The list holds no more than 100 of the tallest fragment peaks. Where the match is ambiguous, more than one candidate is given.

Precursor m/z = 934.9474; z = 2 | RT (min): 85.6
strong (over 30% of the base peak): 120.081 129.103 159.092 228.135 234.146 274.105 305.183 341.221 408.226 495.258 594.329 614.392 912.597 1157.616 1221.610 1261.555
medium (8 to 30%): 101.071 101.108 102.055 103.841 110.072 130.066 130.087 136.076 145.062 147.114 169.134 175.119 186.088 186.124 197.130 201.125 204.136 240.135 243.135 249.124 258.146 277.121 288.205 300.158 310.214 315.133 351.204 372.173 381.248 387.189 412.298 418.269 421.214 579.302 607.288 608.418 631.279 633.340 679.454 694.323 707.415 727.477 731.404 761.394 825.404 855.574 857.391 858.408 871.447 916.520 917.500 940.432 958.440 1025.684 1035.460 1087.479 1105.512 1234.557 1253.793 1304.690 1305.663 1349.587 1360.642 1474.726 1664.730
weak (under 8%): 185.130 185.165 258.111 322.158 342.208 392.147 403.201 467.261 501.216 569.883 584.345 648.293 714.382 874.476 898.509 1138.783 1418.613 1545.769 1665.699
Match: WGQEFPWIQFEVM[Oxidation]R, probability 90%
Modifications: oxidation on M13; Chemical formula: C89H121N21O22S; Error: +4.6 ppm; Intensity explained: 13%; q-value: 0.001; Species: Saccharomyces cerevisiae; Measured neutral mass: 1867.880 Da
Explained peaks:
* 101.07 = immonium Q
* 102.06 = immonium E
* 120.08 = immonium F
* 159.09 = immonium W
* 175.12 = y1
* 322.16 = y2
* 372.17 = b3
* 501.22 = b4
* 633.34 = y5-CH4SO
* 648.29 = b5
* 825.40 = y6
* 1221.61 = y9
* 1304.69 = y10-CH4SO

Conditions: The biological material was derived from Saccharomyces cerevisiae. Sample details: material: mitochondria; genotype: fmp40 deletion; method: Orbitrap Exploris 480, DDA positive mode. The protease used was trypsin. Peptides were fragmented with HCD.